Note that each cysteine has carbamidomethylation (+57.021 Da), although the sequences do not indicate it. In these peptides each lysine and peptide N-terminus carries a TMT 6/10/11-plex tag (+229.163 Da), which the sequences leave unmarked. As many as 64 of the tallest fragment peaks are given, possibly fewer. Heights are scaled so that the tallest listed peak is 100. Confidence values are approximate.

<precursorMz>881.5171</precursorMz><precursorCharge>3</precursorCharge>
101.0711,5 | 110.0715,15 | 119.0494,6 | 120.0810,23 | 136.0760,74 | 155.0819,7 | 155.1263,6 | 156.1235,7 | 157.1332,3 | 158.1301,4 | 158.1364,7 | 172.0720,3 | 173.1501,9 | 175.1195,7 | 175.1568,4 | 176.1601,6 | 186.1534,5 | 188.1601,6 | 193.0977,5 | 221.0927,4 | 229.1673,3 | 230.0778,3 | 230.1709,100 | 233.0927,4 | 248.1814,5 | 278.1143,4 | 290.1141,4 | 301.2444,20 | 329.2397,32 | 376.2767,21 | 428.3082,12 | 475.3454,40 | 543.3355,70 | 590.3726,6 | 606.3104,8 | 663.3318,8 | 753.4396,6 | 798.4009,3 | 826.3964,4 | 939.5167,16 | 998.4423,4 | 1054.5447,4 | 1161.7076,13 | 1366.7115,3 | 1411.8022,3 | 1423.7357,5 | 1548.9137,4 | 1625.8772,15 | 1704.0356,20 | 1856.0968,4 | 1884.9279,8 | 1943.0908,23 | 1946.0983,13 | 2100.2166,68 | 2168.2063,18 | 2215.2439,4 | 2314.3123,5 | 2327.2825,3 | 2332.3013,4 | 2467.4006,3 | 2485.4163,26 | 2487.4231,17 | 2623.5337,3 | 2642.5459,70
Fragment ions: y1 376.2767 | y2 475.3454 | y3 590.3726 | y4 753.4396 | y5 939.5167 | y6 1054.5447 | y7 1411.8022 | y9 1856.0968 | y11 2100.2166 | y12 2215.2439 | y13 2314.3123 | b1 329.2397 | b2 428.3082 | b3 543.3355 | b9 1704.0356 | b12 2168.2063 | a1 301.2444 | precursor 2642.5459 | internal PFSKKD 1161.7076 | immonium F 120.0810 | immonium Y 136.0760 | tag ion 230.1709
Match: VVDPFSKKDWYDVK
Probability: 0.99
Mods: only the fixed ones
Molecular formula: C114[13C]16H200N22[15N]4O31
Calculated mass: 2641.5291 Da
Mass error: +0.1 ppm
Backbone bonds with an ion: 11 of 13
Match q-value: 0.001
Species: Homo sapiens
Residues whose order the peaks leave open: P4-F5, S6-K7

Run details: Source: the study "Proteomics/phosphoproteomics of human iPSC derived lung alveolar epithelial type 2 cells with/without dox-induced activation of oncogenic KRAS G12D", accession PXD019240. In terms of species, the sample is from Homo sapiens. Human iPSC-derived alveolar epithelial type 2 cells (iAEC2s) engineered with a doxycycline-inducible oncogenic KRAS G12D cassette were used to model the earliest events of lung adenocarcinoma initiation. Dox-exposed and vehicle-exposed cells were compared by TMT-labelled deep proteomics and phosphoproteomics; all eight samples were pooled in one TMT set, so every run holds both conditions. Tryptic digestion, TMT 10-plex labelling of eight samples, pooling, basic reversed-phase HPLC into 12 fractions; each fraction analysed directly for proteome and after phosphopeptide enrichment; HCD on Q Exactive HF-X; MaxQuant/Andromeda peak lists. The sample: strain: iPSC line with NKX2-1 GFP and SFTPC tdTomato reporters; material: iPSC-derived alveolar epithelial type 2 cells; genotype: doxycycline-inducible KRAS G12D in AAVS1; extract: whole proteome; tmt mix: doxycycline vs vehicle. Enzyme used for proteolysis: trypsin. Source instrument: Q Exactive HF-X. Fragments with a clear isotope pattern were recalculated as singly charged ions.